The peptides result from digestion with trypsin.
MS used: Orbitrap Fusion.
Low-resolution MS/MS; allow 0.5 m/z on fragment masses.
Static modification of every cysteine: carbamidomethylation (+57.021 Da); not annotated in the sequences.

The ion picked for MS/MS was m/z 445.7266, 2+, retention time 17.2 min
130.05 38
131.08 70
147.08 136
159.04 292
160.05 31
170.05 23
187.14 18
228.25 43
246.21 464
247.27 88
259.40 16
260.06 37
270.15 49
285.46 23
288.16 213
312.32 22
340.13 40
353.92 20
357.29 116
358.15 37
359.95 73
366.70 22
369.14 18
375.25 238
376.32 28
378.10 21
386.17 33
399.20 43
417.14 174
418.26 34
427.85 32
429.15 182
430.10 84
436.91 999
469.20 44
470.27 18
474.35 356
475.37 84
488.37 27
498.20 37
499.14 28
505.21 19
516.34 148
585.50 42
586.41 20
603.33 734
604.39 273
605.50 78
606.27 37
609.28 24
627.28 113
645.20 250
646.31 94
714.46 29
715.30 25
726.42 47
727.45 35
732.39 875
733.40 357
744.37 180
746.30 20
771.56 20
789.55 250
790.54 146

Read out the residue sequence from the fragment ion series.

From precursor m/z 445.7266 and charge 2+, the neutral mass comes to 889.439 Da.

Start at 19.018 (water plus a proton) and follow the y series from the C-terminus:
y1 147.08: +128.06 = K/Q
y2 246.21: +99.13 = V
y3 375.25: +129.04 = E
y4 474.35: +99.10 = V
y5 603.33: +128.98 = E
y6 732.39: +129.06 = E
y7 789.55: +57.16 = G
From the final y ion to the whole peptide (MH+): 100.90 = T

Reading the b ions from the N-terminus, with a proton (1.007) as the start:
b2 159.04: +158.03 = a gap that may be A + S, or G + T (this step gives no order)
b3 288.16: +129.12 = E
b4 417.14: +128.98 = E
b5 516.34: +99.20 = V
b6 645.20: +128.86 = E
b7 744.37: +99.17 = V
Gap from the last b ion to MH+ - H2O: 128.07 = K/Q

Spectrum assigned to TGEEVEVK (calc. 889.439 Da). The mass differences alone cannot distinguish K from Q.

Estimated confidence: firm, 99%
Marked peaks: y1 at 147.08, y2 at 246.21, y3 at 375.25, y4 at 474.35, y5 at 603.33, y6 at 732.39, y6^2 at 366.70, y7 at 789.55, b2 at 159.04, b3 at 288.16, b4 at 417.14, b5 at 516.34, b6 at 645.20, b7 at 744.37, y1-NH3 at 130.05, y2-H2O at 228.25, y3-H2O at 357.29, y6-H2O at 714.46, b3-H2O at 270.15, b4-H2O at 399.20, b5-H2O at 498.20, b6-H2O at 627.28, b7-H2O at 726.42, a2 at 131.08, a3 at 260.06, parent-H2O^2 at 436.91, y3 M+1 at 376.32, b4 M+1 at 418.26, y4 M+1 at 475.37, y5 M+1 at 604.39, b6 M+1 at 646.31, y6 M+1 at 733.40, y7 M+1 at 790.54